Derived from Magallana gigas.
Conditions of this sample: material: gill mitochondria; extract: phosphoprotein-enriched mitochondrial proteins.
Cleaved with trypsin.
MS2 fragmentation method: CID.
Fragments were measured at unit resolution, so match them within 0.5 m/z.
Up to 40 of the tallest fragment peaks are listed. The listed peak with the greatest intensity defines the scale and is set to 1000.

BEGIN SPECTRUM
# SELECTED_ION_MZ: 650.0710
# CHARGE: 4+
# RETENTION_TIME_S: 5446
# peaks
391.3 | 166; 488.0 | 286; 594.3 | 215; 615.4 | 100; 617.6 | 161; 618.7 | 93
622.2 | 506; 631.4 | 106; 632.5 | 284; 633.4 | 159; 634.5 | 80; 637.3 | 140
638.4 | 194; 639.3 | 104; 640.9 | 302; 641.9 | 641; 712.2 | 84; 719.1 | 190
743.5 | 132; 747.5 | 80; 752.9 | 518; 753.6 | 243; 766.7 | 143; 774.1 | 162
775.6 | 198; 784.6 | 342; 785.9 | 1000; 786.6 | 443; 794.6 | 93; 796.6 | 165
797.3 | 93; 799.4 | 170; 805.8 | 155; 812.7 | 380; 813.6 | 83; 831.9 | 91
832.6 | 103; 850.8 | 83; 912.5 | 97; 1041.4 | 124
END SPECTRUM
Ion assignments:
ion	m/z
y15++	831.9
y20+++	752.9
y21+++ +V	785.9
b15++	912.5
y14++ or b13++	775.6
Proposed peptide: NQVTYEEAIQEPFHHGGESLIAK
ID confidence: 0.90
Mods: none | Mass error: -0.3 ppm | Intensity explained: 22% | Bond coverage: 4 of 22 | Precursor neutral mass: 2596.255 Da